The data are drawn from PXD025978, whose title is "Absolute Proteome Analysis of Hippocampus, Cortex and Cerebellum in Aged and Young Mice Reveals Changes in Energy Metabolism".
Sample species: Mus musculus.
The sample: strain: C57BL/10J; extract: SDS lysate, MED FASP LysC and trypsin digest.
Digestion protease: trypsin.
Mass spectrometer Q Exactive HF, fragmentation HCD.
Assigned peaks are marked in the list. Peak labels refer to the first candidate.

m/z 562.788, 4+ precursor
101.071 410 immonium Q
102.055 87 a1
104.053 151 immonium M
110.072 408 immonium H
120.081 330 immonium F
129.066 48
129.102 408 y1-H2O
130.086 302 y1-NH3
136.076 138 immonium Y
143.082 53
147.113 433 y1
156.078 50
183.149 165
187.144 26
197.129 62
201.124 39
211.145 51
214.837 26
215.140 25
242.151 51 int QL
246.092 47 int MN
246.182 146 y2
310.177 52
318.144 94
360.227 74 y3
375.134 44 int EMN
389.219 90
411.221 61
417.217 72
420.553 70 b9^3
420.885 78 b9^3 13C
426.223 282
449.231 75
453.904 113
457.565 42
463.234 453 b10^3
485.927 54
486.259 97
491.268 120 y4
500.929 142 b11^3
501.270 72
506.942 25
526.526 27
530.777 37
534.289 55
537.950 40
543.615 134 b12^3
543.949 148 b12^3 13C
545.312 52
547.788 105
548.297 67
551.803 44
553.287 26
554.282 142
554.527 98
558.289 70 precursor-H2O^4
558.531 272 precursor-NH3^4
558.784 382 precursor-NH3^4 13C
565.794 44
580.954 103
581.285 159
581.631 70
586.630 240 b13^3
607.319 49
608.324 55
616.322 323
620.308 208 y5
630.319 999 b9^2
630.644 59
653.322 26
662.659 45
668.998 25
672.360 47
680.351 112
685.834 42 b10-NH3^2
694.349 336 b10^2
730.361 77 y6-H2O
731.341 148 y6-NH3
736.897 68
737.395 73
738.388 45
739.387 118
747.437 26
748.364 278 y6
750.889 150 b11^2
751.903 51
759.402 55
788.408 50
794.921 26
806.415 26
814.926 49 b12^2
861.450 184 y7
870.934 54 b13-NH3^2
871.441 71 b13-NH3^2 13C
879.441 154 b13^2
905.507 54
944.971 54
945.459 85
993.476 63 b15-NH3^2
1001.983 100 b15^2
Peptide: EERLRQYFHQLQEMNVK
Probability correct: 0.99
Not ruled out: none in contention
Modifications: none; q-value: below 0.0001; Measured neutral mass: 2247.123 Da; Residues whose order the peaks leave open: E1-H9